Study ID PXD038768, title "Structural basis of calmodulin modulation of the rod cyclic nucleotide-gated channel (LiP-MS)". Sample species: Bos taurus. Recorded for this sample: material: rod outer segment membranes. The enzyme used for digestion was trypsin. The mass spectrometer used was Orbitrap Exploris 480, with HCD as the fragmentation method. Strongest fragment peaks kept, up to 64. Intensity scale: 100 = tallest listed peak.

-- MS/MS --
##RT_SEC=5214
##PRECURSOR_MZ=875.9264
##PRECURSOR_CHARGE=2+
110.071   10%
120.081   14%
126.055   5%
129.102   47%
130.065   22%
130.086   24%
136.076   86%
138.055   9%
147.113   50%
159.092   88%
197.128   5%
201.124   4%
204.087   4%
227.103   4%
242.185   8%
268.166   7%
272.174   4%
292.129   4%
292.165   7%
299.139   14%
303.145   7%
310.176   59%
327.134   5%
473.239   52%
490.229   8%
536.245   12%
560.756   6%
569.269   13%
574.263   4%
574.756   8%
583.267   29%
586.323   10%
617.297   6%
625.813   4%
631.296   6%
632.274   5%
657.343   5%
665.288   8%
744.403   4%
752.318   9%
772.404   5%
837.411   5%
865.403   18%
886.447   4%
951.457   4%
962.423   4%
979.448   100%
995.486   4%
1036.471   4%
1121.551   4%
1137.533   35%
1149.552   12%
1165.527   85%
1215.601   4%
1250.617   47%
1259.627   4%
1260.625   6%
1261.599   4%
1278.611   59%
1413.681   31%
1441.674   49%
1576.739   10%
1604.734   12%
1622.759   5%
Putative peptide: YRTDESLNWIYYK
Probability: 0.99
PTMs: none; Calculated monoisotopic mass: 1749.8362 Da; Intensity explained: 85%; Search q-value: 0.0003; Source protein: Retinoschisin (RS1, F1MPS1); Protein positions: 155-167; Peptide ends: one end was not made by the enzyme; Stretches of unproven order: Y1-D4
Fragment assignments: 129.102 y1-18; 130.086 y1-17; 136.076 immonium Y; 147.113 y1; 159.092 immonium W; 201.124 internal SL; 292.165 y2-18; 299.139 internal YY-28; 303.145 b2-17; 310.176 y2; 327.134 internal YY; 473.239 y3; 490.229 b8(2+); 536.245 b4; 574.263 b9-18(2+); 574.756 b9-17(2+); 583.267 b9(2+); 586.323 y4; 631.296 b10-17(2+); 665.288 b5; 752.318 b6; 772.404 y5; 837.411 a7; 865.403 b7; 886.447 y6; 951.457 a8; 962.423 b8-17; 979.448 b8; 1137.533 a9; 1165.527 b9; 1215.601 y9; 1250.617 a10; 1278.611 b10; 1413.681 a11; 1441.674 b11; 1576.739 a12; 1604.734 b12